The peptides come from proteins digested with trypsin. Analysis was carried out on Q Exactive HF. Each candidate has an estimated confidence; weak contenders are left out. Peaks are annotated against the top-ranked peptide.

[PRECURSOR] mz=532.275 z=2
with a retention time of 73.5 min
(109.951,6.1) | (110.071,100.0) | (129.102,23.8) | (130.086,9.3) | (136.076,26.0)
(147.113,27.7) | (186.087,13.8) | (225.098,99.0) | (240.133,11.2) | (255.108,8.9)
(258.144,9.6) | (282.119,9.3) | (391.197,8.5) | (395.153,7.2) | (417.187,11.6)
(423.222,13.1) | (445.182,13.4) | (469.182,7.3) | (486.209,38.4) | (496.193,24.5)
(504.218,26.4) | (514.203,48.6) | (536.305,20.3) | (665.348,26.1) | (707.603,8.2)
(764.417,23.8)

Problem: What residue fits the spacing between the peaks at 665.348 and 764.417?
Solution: The interval measures 99.069 and matches valine (V), residue mass 99.068.

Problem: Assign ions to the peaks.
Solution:
147.113	y1
423.222	y3
536.305	y4
665.348	y5
764.417	y6
186.087	b3
129.102	y1-18
130.086	y1-17
258.144	y2-18
282.119	b4-18

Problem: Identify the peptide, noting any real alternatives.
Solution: GGANVEIFEK, 0.99